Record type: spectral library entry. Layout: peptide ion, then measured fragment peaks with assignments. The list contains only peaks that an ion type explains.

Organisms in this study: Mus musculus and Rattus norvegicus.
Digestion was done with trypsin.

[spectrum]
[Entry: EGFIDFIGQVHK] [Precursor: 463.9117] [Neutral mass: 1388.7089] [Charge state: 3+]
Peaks
110.07  12 = immonium H;
120.08  100 = immonium F;
129.10  4 = y1-H2O;
147.11  10 = y1;
169.06  11 = b2-H2O;
229.12  6 = internal ID;
233.17  23 = internal FI-CO;
235.11  34 = internal DF-CO;
237.13  5 = internal VH;
261.16  4 = internal FI;
263.10  16 = internal DF;
266.16  11 = y2-H2O;
284.17  18 = y2;
334.14  6 = b3;
341.21  5 = y6++;
376.18  9 = internal FID;
383.24  6 = y3;
422.22  6 = internal GQVH;
472.26  10 = y8++;
511.30  4 = y4;
551.29  4 = y5-NH3;
568.32  57 = y5;
681.40  20 = y6;
828.47  7 = y7;
943.50  7 = y8;
1056.58  3 = y9
Match probability: 99%

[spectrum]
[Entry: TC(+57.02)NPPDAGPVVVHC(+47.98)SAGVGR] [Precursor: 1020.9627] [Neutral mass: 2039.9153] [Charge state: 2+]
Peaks
175.12  10 = y1;
232.14  100 = y2;
262.09  16 = b2;
310.14  11 = internal PPD;
331.21  17 = y3;
376.13  7 = b3;
381.18  6 = internal PPDA;
388.23  46 = y4;
459.27  39 = y5;
546.30  39 = y6;
634.31  10 = y13-H2O++;
697.29  15 = y7;
739.28  4 = b7-NH3;
756.30  6 = b7;
784.87  5 = y16++;
813.31  5 = b8;
824.40  4 = y17-H2O++;
833.40  51 = y17++;
834.35  16 = y8;
933.42  13 = y9;
1032.49  13 = y10;
1228.62  5 = y12;
1285.62  7 = y13;
1568.75  6 = y16
Match probability: 90%